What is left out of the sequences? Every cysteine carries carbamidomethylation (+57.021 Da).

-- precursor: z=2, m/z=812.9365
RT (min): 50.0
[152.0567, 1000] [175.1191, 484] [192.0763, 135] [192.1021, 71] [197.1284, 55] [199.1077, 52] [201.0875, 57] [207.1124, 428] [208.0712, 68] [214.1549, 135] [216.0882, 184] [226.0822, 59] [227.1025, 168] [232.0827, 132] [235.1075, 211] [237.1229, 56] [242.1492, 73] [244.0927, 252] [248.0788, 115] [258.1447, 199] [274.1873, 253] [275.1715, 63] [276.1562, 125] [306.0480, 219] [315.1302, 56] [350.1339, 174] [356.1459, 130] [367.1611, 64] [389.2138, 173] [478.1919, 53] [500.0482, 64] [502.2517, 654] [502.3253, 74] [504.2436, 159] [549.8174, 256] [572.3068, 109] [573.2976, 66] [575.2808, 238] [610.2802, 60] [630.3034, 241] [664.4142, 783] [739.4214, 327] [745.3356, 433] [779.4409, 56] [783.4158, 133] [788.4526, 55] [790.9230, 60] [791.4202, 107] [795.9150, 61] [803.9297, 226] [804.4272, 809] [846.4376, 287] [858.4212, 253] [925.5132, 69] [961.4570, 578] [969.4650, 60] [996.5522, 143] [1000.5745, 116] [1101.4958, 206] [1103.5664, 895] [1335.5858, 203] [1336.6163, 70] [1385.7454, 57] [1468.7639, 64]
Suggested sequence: RVTSSSVEDKTFIR 90%
PTMs: none | Molecular formula: C69H117N21O24 | Precursor error: +0.3 ppm | Bonds covered: 4 of 13 | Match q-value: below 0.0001 | Precursor neutral mass: 1623.858 Da | Order not fixed by the main ion series: V2-E8, K10-I13
Peak identities: 804.4272 precursor-NH3++ | 664.4142 y_5 | 961.4570 b_9 | 175.1191 y_1 | 846.4376 b_8 | 803.9297 precursor-H2O++ | 1468.7639 y_13 | 779.4409 y_6

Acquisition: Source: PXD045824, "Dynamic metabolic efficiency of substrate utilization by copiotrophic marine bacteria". The study covers Alteromonas macleodii and Ruegeria pomeroyi DSS-3. Enzyme: trypsin. Measurements were performed with Orbitrap Fusion as the instrument.